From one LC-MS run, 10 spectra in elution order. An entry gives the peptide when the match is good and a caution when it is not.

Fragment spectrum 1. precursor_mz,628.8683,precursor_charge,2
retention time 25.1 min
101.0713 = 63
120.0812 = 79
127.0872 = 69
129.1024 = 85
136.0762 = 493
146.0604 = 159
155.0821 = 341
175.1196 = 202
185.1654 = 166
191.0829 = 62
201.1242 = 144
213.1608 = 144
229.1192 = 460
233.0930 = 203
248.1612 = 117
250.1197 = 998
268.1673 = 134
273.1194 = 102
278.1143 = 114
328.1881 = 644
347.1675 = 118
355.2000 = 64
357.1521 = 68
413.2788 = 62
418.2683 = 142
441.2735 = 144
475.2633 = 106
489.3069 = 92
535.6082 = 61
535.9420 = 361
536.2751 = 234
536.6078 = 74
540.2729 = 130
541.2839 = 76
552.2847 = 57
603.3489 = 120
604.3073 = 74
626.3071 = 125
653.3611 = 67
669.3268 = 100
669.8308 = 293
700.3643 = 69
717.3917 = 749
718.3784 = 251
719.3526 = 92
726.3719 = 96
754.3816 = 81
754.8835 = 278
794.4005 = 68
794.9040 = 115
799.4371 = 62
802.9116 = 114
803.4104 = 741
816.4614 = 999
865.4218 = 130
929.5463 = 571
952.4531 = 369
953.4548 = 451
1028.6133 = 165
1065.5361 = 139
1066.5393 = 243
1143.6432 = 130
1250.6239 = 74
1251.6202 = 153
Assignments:
* 248.1612 = y2 +TK
* 418.2683 = y4 +GI
* 489.3069 = y5 +A
* 603.3489 = y6 +N
* 717.3917 = y7 +N
* 816.4614 = y8 +V
* 929.5463 = y9 +L
* 1028.6133 = y10 +V
* 1143.6432 = y11 +D
* 229.1192 = b2 +LD
* 328.1881 = b3 +V
* 441.2735 = b4 +L
* 129.1024 = y1-18
* 700.3643 = y7-17
* 799.4371 = y8-17
* 201.1242 = a2
* 413.2788 = a4
* 357.1521 = int(NNAG)
Peptide matches:
1. LDVLVNNAGITK	high
PTMs: none | Species: Nitratidesulfovibrio vulgaris
Likely also present: NYPGLSGQISFNEKGDR (3+, m/z 627.98): y1 175.1196, b2 278.1143, y3 347.1675, y4 475.2633, y5 604.3073, y7 865.4218, y8 952.4531, y9 1065.5361, y11 1250.6239

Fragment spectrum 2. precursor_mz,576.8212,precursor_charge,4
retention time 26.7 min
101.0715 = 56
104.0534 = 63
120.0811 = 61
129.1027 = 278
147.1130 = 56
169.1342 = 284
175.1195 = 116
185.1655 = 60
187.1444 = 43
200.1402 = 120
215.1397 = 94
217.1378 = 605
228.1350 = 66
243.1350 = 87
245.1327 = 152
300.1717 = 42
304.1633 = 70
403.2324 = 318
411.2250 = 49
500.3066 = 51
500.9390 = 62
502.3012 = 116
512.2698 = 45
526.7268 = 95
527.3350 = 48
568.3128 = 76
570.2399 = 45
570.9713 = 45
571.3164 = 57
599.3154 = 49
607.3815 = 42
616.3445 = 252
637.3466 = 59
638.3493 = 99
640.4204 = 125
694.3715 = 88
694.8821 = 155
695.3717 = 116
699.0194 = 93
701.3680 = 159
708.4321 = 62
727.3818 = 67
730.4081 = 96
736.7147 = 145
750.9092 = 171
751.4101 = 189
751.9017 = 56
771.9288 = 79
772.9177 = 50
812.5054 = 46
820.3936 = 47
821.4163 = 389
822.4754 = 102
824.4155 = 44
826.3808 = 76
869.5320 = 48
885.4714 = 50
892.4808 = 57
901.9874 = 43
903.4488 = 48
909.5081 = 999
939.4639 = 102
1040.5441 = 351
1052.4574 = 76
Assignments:
* 175.1195 = y1 +R
* 304.1633 = y2 +E
* 403.2324 = y3 +V
* 502.3012 = y4 +V
* 616.3445 = y5 +N
* 527.3350 = b4
* 640.4204 = b5 +L
* 638.3493 = b12^2+
* 730.4081 = b14^2+ +IA
* 901.9874 = b17^2+ +TQN
* 599.3154 = y5-17
* 727.3818 = y6-17
* 824.4155 = y16-17^2+
* 771.9288 = b15-18^2+
* 101.0715 = imm. Q
Peptide matches:
1. KVLWLPGTDHAGIATQNVVER	high
PTMs: none | Species: Nitratidesulfovibrio vulgaris

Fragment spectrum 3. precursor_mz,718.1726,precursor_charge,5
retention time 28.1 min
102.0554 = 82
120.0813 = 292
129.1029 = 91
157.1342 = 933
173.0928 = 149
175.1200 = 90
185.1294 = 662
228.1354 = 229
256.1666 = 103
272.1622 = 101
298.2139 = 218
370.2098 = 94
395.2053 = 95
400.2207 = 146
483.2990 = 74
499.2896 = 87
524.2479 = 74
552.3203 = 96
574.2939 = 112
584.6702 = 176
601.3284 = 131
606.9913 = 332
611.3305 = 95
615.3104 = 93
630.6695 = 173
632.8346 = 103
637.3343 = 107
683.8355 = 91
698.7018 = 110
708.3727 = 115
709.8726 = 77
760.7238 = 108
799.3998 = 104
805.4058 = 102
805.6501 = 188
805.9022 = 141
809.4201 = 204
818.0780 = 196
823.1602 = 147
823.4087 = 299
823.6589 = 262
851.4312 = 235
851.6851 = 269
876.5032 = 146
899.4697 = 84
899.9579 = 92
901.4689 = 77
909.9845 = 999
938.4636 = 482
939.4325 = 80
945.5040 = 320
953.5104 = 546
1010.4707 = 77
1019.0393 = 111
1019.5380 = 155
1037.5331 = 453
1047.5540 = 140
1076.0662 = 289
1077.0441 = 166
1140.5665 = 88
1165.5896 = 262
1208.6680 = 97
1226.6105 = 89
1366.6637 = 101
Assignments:
* 175.1200 = y1 +R
* 552.3203 = y4 +YIT
* 1366.6637 = y11
* 683.8355 = y11^2+
* 909.9845 = y15^2+
* 606.9913 = y15^3+
* 945.5040 = y16^2+ +A
* 630.6695 = y16^3+
* 1019.0393 = y17^2+ +F
* 1047.5540 = y18^2+ +G
* 698.7018 = y18^3+
* 1076.0662 = y19^2+ +G
* 1140.5665 = y20^2+ +E
* 760.7238 = y20^3+
* 1226.6105 = y22^2+ +GD
* 818.0780 = y22^3+
* 185.1294 = b2 +AL
* 298.2139 = b3 +L
* 901.4689 = y15-17^2+
* 157.1342 = a2
* 228.1354 = int(NL)
* 256.1666 = int(LAA)
* 395.2053 = int(GHVT)
* 102.0554 = imm. E
* 120.0813 = imm. F
* 1019.5380 = y17^2+ isotope
Peptide matches:
1. ALLAADGHVTSVGDEGGFAPNLKSHDEAFKYITR	fairly high
PTMs: none | Species: Nitratidesulfovibrio vulgaris

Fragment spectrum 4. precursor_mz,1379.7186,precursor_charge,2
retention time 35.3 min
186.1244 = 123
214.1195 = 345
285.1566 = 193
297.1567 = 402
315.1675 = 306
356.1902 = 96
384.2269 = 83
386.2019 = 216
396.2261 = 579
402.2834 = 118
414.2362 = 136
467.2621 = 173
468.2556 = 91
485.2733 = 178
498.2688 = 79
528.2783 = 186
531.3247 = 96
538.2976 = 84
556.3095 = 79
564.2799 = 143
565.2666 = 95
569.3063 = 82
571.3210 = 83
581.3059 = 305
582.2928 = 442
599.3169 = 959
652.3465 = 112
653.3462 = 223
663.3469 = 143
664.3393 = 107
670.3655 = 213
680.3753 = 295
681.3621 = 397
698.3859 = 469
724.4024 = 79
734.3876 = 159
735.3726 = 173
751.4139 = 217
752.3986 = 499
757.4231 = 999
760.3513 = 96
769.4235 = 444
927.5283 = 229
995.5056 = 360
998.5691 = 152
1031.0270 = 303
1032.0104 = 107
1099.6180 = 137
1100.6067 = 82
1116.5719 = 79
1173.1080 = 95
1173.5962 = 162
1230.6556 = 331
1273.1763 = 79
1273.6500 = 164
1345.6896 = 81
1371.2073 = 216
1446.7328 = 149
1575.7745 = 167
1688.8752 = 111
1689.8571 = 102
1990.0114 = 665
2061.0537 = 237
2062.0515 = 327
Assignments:
* 402.2834 = y3 +VRK
* 531.3247 = y4 +E
* 757.4231 = y6 +PE
* 927.5283 = y8 +GL
* 998.5691 = y9 +A
* 1099.6180 = y10 +T
* 1230.6556 = y11 +M
* 1345.6896 = y12 +D
* 1446.7328 = y13 +T
* 1575.7745 = y14 +E
* 1990.0114 = y18
* 995.5056 = y18^2+
* 2061.0537 = y19 +A
* 1031.0270 = y19^2+
* 1173.1080 = y22^2+ +NAV
* 214.1195 = b2 +NV
* 315.1675 = b3 +T
* 414.2362 = b4 +V
* 528.2783 = b5 +N
* 599.3169 = b6 +A
* 698.3859 = b7 +V
* 769.4235 = b8 +A
* 297.1567 = b3-18
* 396.2261 = b4-18
* 581.3059 = b6-18
* 582.2928 = b6-17
* 680.3753 = b7-18
* 681.3621 = b7-17
* 751.4139 = b8-18
* 752.3986 = b8-17
* 186.1244 = a2
* 571.3210 = a6
* 1371.2073 = prec-17^2+
* 285.1566 = int(VNA)
* 384.2269 = int(VNAV)
* 386.2019 = int(TVNA)
* 2062.0515 = y19 isotope
Peptide matches:
1. NVTVNAVAPGFIETDMTAGLPEEVRK	high
PTMs: none | Species: Nitratidesulfovibrio vulgaris

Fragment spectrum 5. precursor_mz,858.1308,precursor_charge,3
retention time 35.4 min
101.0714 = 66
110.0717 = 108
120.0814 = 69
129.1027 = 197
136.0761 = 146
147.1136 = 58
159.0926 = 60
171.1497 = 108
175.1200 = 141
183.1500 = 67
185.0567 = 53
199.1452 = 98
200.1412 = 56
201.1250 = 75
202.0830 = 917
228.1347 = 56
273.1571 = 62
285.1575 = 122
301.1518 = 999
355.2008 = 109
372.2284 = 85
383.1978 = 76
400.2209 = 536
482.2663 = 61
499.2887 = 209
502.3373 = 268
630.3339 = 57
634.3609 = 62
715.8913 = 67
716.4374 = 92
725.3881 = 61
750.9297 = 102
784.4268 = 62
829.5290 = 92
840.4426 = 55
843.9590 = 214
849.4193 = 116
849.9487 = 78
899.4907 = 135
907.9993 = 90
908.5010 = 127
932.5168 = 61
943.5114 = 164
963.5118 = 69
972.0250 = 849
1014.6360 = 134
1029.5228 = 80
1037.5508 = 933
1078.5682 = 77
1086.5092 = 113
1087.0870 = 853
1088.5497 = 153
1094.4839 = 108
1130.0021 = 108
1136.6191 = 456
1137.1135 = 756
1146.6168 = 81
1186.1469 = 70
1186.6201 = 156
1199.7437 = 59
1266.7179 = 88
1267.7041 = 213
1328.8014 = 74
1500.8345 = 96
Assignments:
* 175.1200 = y1 +R
* 502.3373 = y4 +LLT
* 716.4374 = y6 +VD
* 829.5290 = y7 +I
* 1014.6360 = y9 +GK
* 1199.7437 = y11 +GK
* 1328.8014 = y12 +E
* 1500.8345 = y14 +GD
* 750.9297 = y14^2+
* 843.9590 = y15^2+ +W
* 907.9993 = y16^2+ +Q
* 943.5114 = y17^2+ +A
* 972.0250 = y18^2+ +G
* 1037.5508 = y19^2+ +M
* 1087.0870 = y20^2+ +V
* 1136.6191 = y21^2+ +V
* 1186.1469 = y22^2+ +V
* 202.0830 = b2 +SN
* 301.1518 = b3 +V
* 400.2209 = b4 +V
* 499.2887 = b5 +V
* 630.3339 = b6 +M
* 372.2284 = y3-17
* 899.4907 = y16-17^2+
* 963.5118 = y18-17^2+
* 1078.5682 = y20-17^2+
* 185.0567 = b2-17
* 383.1978 = b4-17
* 482.2663 = b5-17
* 273.1571 = a3
* 171.1497 = int(VV-28)
* 199.1452 = int(VV)
* 101.0714 = imm. Q
* 159.0926 = imm. W
* 908.5010 = y16^2+ isotope
* 1137.1135 = y21^2+ isotope
Peptide matches:
1. SNVVVMGAQWGDEGKGKIVDLLTR	high
PTMs: none | Species: Nitratidesulfovibrio vulgaris

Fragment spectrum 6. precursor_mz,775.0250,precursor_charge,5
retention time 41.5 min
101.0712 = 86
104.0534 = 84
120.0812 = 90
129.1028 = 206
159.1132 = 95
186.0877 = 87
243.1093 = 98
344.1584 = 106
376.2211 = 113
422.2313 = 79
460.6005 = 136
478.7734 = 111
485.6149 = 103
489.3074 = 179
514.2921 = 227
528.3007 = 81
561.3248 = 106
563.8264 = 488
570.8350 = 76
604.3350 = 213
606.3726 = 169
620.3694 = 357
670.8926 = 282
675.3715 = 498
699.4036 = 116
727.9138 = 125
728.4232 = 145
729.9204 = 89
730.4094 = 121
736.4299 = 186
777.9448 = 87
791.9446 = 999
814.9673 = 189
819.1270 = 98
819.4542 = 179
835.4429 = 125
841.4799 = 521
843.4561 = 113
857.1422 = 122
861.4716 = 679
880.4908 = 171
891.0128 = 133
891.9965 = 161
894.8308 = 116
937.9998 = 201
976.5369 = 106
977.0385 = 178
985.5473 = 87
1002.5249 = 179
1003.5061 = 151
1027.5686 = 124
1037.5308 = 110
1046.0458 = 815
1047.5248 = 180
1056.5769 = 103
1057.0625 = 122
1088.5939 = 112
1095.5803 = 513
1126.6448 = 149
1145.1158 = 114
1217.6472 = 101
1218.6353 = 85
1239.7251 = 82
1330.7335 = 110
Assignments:
* 376.2211 = y4
* 489.3074 = y5 +L
* 604.3350 = y6 +D
* 675.3715 = y7 +A
* 861.4716 = y9 +SV
* 1088.5939 = y11 +NI
* 1217.6472 = y12 +E
* 1330.7335 = y13 +L
* 729.9204 = y14^2+ +K
* 814.9673 = y16^2+ +GI
* 880.4908 = y17^2+ +M
* 937.9998 = y18^2+ +D
* 1002.5249 = y19^2+ +E
* 1046.0458 = y20^2+ +S
* 1095.5803 = y21^2+ +V
* 1145.1158 = y22^2+ +V
* 728.4232 = b6
* 843.4561 = b7 +D
* 422.2313 = b7^2+
* 478.7734 = b8^2+ +I
* 1027.5686 = b9 +A
* 514.2921 = b9^2+
* 1126.6448 = b10 +V
* 563.8264 = b10^2+
* 1239.7251 = b11 +L
* 620.3694 = b11^2+
* 670.8926 = b12^2+ +T
* 699.4036 = b13^2+ +G
* 727.9138 = b14^2+ +G
* 485.6149 = b14^3+
* 791.9446 = b15^2+ +Q
* 528.3007 = b15^3+
* 841.4799 = b16^2+ +V
* 561.3248 = b16^3+
* 891.0128 = b17^2+ +V
* 1056.5769 = b20^2+ +SED
* 129.1028 = y1-18
* 777.9448 = y15-17^2+
* 1037.5308 = y20-17^2+
* 186.0877 = int(GQ)
* 243.1093 = int(GGQ)
* 344.1584 = int(TGGQ)
* 101.0712 = imm. Q
* 104.0534 = imm. M
Peptide matches:
1. RKAMLQDIAVLTGGQVVSEDMGIKLENISVADLGTAK	high
PTMs: none | Species: Nitratidesulfovibrio vulgaris

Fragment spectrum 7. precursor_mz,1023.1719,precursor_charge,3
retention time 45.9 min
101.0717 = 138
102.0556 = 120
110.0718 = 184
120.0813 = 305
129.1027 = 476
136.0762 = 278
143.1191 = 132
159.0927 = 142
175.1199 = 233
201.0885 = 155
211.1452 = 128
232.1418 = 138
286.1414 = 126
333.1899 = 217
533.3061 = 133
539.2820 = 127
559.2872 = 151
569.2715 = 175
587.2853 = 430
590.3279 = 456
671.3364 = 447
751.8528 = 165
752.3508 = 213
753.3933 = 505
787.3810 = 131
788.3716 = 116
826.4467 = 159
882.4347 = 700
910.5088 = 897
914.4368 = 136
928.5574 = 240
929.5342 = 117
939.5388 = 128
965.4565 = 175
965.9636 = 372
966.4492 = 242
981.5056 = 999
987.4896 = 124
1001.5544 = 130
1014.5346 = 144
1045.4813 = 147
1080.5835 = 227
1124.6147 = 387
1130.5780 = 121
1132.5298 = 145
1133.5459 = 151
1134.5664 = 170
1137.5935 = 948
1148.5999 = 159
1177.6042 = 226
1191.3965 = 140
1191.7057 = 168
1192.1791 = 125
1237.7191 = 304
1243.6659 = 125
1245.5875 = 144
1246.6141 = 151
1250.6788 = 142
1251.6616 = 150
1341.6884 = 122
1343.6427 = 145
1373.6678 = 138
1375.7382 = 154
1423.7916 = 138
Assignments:
* 175.1199 = y1 +R
* 232.1418 = y2 +G
* 333.1899 = y3 +T
* 533.3061 = y5 +TV
* 590.3279 = y6 +G
* 753.3933 = y7 +Y
* 882.4347 = y8 +E
* 981.5056 = y9 +V
* 1080.5835 = y10 +V
* 1137.5935 = y11 +G
* 1250.6788 = y12 +L
* 286.1414 = b3 +VGE
* 587.2853 = b6 +GPF
* 914.4368 = b9 +PTE
* 1045.4813 = b10 +M
* 1245.5875 = b12 +SL
* 569.2715 = b6-18
* 129.1027 = a2
* 559.2872 = a6
* 201.0885 = int(EA)
* 101.0717 = imm. Q
* 102.0556 = imm. E
* 120.0813 = imm. F
* 136.0762 = imm. Y
Peptide matches:
1. VGEGPFPTEMSLQEAENLGVVEYGTVTGR as its M+1 isotope	medium
2. VGEGPFPTEMSLQEAEDLGVVEYGTVTGR	very low
The evidence is split between these peptides.

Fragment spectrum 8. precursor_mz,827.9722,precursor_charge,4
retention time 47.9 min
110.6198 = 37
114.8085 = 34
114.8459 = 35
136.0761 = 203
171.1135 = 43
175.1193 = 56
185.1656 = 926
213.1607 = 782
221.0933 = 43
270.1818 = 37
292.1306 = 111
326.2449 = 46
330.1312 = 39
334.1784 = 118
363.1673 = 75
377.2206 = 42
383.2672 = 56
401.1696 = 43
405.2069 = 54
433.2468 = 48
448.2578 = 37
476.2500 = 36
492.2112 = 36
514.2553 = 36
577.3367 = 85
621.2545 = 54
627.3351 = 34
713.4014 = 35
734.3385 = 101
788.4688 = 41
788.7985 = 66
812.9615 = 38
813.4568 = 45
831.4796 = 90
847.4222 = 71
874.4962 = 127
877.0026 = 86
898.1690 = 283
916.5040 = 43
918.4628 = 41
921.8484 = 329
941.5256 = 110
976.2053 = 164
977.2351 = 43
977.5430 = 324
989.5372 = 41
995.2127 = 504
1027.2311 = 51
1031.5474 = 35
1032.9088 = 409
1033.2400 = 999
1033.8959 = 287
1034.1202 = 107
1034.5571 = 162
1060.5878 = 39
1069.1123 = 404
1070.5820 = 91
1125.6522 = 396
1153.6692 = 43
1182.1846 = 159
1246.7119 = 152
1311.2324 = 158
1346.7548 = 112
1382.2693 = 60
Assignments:
* 175.1193 = y1 +R
* 1153.6692 = y10
* 577.3367 = y10^2+
* 812.9615 = y14^2+
* 877.0026 = y15^2+ +K
* 941.5256 = y16^2+ +E
* 1069.1123 = y19^2+ +ALA
* 1125.6522 = y20^2+ +L
* 1182.1846 = y21^2+ +I
* 788.4688 = y21^3+
* 1246.7119 = y22^2+ +E
* 831.4796 = y22^3+
* 1311.2324 = y23^2+ +E
* 874.4962 = y23^3+
* 1346.7548 = y24^2+ +A
* 898.1690 = y24^3+
* 1382.2693 = y25^2+ +A
* 921.8484 = y25^3+
* 976.2053 = y26^3+ +Y
* 995.2127 = y27^3+ +G
* 1032.9088 = y28^3+ +I
* 213.1607 = b2 +IV
* 326.2449 = b3 +I
* 383.2672 = b4 +G
* 1060.5878 = y19-17^2+
* 185.1656 = a2
* 171.1135 = int(IG)
* 221.0933 = int(GY)
* 270.1818 = int(VIG)
* 292.1306 = int(GYA)
* 330.1312 = int(AEE)
* 334.1784 = int(IGY)
* 363.1673 = int(GYAA)
* 401.1696 = int(AAEE)
* 433.2468 = int(VIGY)
* 136.0761 = imm. Y
* 788.7985 = y21^3+ isotope
* 813.4568 = y14^2+ isotope
* 1033.2400 = y28^3+ isotope
Peptide matches:
1. IVIGYAAEEILALAEKEKVDLIIMGTHGRR	high
PTMs: none | Species: Nitratidesulfovibrio vulgaris

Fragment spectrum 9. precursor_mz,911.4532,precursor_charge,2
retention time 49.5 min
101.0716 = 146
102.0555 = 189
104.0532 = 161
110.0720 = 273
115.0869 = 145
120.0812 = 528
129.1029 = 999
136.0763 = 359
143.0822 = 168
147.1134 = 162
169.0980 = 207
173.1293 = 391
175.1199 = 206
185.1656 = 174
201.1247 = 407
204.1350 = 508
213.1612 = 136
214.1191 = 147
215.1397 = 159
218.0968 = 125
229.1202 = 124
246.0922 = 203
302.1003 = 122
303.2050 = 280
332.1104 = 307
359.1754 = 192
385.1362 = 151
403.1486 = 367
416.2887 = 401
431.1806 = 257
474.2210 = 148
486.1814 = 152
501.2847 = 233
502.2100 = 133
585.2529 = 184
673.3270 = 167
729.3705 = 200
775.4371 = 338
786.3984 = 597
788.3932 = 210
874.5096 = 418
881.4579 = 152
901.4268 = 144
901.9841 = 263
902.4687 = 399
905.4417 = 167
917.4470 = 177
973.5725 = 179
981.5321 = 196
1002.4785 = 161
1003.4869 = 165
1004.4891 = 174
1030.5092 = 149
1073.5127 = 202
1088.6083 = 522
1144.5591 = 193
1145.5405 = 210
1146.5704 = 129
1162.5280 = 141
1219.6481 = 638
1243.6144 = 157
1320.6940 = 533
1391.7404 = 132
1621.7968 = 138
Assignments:
* 147.1134 = y1 +K
* 204.1350 = y2 +G
* 303.2050 = y3 +V
* 416.2887 = y4 +L
* 775.4371 = y7 +EMV
* 874.5096 = y8 +V
* 973.5725 = y9 +V
* 1088.6083 = y10 +D
* 1219.6481 = y11 +M
* 1320.6940 = y12 +T
* 1391.7404 = y13 +A
* 1621.7968 = y15 +DD
* 201.1247 = b2 +VT
* 431.1806 = b4 +DD
* 502.2100 = b5 +A
* 129.1029 = y1-18
* 585.2529 = b6-18
* 173.1293 = a2
* 474.2210 = a5
* 302.1003 = int(DDA)
* 332.1104 = int(TDD)
* 403.1486 = int(TDDA)
* 102.0555 = imm. E
* 104.0532 = imm. M
Peptide matches:
1. VTDDATMDVVEMVLVGK	high
PTMs: none | Species: Nitratidesulfovibrio vulgaris
Likely also present: NMITGAAQMDGAIIVVAATDGPMPQTR (3+, m/z 910.45): y1 175.1199, b2 246.0922, b3 359.1754, y6 729.3705, y7 786.3984, y8 901.4268, y9 1002.4785, y10 1073.5127, y12 1243.6144

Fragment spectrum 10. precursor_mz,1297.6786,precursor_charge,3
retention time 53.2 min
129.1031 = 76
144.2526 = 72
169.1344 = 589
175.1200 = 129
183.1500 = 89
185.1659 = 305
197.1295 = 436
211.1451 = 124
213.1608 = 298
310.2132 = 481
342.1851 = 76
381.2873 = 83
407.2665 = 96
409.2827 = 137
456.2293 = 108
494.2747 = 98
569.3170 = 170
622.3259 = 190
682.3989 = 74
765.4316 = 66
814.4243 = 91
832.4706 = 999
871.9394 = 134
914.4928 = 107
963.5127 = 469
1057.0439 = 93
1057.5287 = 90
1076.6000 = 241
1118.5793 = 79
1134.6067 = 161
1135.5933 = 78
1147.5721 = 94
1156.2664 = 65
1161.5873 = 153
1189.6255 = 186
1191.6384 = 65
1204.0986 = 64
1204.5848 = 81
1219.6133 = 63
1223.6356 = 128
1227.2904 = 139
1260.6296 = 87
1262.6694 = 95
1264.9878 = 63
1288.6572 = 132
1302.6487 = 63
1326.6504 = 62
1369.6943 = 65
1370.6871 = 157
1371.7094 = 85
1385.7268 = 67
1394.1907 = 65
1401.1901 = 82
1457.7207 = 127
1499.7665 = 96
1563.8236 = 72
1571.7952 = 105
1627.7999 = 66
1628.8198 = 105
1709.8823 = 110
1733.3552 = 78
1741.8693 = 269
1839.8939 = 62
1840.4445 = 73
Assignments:
* 175.1200 = y1 +R
* 494.2747 = y4 +ATF
* 622.3259 = y6 +GA
* 832.4706 = y8 +PI
* 963.5127 = y9 +M
* 1076.6000 = y10 +I
* 1223.6356 = y11 +M[Oxidation]
* 1370.6871 = y12 +F
* 1499.7665 = y13 +E
* 1627.7999 = y14 +Q
* 1147.5721 = y20^2+
* 1401.1901 = y26^2+
* 1457.7207 = y27^2+ +I
* 1741.8693 = y32^2+
* 213.1608 = b2 +VL
* 310.2132 = b3 +P
* 409.2827 = b4 +V
* 1709.8823 = y32-64^2+
* 1733.3552 = y32-17^2+
* 185.1659 = a2
* 381.2873 = a4
* 169.1344 = int(PV-28)
* 183.1500 = int(LP-28)
* 197.1295 = int(PV)
* 211.1451 = int(LP)
* 342.1851 = int(PLM)
* 407.2665 = int(LPVP)
* 456.2293 = int(PLMN)
* 569.3170 = int(PLMNI)
* 682.3989 = int(PLMNII)
Peptide matches:
1. VLPVPLMNIINGGAHAPNNLDIQEFM[Oxidation]IMPIGAATFR	fairly high
PTMs: oxidation on M26 | Species: Nitratidesulfovibrio vulgaris

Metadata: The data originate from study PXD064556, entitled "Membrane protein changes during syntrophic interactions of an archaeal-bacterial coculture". The study covers Nitratidesulfovibrio vulgaris str. Hildenborough and Methanococcus maripaludis S2. Recorded for this sample: material: whole cells; medium: CCMA medium, anaerobic, 37 °C; time: stationary phase. Peptides were produced with trypsin as the protease. Precursors were fragmented using HCD; instrument: Orbitrap Exploris 480.